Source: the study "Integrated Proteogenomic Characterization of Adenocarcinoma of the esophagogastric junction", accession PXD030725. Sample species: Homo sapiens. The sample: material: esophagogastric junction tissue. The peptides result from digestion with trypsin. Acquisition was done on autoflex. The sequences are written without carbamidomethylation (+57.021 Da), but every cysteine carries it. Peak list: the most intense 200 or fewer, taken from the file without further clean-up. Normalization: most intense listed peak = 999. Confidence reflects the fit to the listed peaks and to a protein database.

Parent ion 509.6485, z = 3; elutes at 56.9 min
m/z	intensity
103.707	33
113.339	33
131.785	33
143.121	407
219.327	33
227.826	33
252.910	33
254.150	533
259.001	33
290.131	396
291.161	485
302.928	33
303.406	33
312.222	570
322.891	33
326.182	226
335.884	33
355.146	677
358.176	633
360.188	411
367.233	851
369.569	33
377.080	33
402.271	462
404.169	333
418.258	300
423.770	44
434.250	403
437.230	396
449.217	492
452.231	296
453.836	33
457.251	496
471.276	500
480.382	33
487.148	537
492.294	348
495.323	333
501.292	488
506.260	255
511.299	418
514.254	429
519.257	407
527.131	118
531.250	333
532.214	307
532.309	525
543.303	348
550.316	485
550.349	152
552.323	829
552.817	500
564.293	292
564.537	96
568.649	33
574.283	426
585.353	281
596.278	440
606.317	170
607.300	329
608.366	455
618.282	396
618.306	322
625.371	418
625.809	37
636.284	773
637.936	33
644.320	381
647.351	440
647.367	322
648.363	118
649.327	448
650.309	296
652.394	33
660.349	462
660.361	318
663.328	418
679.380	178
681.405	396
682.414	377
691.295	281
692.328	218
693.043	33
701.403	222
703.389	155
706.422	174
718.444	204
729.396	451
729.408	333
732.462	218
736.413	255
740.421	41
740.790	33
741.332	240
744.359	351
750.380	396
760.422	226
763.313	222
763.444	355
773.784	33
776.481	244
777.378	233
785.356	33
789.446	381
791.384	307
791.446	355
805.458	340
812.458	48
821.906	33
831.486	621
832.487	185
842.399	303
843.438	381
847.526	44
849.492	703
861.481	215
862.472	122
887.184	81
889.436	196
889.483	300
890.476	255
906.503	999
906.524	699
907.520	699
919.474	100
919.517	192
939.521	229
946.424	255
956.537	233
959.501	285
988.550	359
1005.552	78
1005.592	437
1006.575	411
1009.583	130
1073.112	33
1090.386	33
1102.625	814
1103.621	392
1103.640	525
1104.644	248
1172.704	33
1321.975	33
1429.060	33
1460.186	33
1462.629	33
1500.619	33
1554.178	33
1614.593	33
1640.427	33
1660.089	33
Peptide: VIVIPVGIGPHANLK
Confidence: 90%
Intensity explained: 16%
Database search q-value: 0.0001
Protein: von Willebrand factor (VWF, P04275)
Protein positions: 1409-1423
Protein's organism: Homo sapiens
Observed mass: 1525.924 Da
Stretches of unproven order: V1-V3, P10-K15
Peaks accounted for: b3 312.222, y11-NH3²⁺ 543.303, y12²⁺ 608.366, b13-H2O²⁺ 625.371, y6 679.380, y7 736.413, y8 849.492, y9-NH3 889.483, y9 906.524, y9+i 907.520, y10-NH3 988.550, y10 1005.592, y11 1102.625, y11+i 1103.621